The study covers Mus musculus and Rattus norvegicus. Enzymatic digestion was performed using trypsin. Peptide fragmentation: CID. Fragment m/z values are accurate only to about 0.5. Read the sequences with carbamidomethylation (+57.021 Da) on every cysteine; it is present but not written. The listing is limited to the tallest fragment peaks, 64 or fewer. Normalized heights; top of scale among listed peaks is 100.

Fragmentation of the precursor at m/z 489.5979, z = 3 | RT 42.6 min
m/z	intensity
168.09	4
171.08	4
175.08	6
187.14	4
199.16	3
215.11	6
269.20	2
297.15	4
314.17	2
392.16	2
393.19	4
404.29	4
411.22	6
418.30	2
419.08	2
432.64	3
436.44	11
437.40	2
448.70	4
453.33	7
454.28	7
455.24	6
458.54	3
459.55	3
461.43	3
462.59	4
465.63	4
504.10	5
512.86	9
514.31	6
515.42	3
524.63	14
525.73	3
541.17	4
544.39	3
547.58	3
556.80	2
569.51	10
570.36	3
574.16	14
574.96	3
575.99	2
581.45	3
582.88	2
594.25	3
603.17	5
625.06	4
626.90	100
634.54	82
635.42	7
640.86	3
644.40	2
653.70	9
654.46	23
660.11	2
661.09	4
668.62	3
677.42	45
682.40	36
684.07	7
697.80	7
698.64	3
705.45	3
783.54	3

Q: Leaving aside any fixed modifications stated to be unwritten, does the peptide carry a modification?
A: No reportable modification.

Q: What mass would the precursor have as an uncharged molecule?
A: The neutral mass is 1465.772 Da, from (m/z − 1.00728) × 3.

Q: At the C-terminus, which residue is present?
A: Lysine, written K.

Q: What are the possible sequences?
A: LTDIQIELHQEK
Confidence in the match: almost certain

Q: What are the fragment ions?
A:
| m/z | ion |
|---|---|
| 404.29 | y3 |
| 541.17 | y4 |
| 654.46 | y5 |
| 512.86 | y8^2+ |
| 569.51 | y9^2+ |
| 626.90 | y10^2+ |
| 677.42 | y11^2+ |
| 215.11 | b2 |

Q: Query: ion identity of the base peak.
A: The signal at m/z 626.90 is annotated y10^2+: the last 10 residues (DIQIELHQEK), charge 2+.

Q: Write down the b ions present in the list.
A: b2.